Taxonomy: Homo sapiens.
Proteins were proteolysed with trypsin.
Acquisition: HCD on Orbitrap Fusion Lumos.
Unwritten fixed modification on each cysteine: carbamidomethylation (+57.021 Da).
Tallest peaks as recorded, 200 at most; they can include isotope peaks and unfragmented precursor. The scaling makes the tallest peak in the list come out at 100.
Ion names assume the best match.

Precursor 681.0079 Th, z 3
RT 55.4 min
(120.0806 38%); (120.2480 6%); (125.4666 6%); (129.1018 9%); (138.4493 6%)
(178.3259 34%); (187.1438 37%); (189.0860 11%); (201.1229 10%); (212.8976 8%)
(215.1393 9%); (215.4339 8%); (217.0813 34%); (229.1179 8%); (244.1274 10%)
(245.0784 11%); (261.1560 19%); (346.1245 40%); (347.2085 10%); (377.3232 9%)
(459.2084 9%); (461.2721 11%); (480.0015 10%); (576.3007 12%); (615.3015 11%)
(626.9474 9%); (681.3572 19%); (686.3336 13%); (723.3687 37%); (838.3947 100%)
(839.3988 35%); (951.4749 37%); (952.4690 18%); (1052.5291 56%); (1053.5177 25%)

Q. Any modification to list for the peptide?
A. None.

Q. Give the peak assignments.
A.
| m/z | ion |
|---|---|
| 261.1560 | y2 +NK |
| 461.2721 | y4 +TV |
| 576.3007 | y5 +D |
| 723.3687 | y6 +F |
| 838.3947 | y7 +D |
| 951.4749 | y8 +I |
| 1052.5291 | y9 +T |
| 217.0813 | b2 +TD |
| 346.1245 | b3 +E |
| 459.2084 | b4 +I |
| 615.3015 | b6 +GV |
| 686.3336 | b7 +A |
| 129.1018 | y1-H2O |
| 244.1274 | y2-NH3 |
| 189.0860 | a2 |
| 187.1438 | int TI-CO |
| 201.1229 | int VT |
| 215.1393 | int TI |
| 229.1179 | int ID |
| 245.0784 | int DE |
| 120.0806 | F immonium |
| 839.3988 | y7 13C |

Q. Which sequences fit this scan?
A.
1. TDEIGVAFGVTIDFDTVNK - high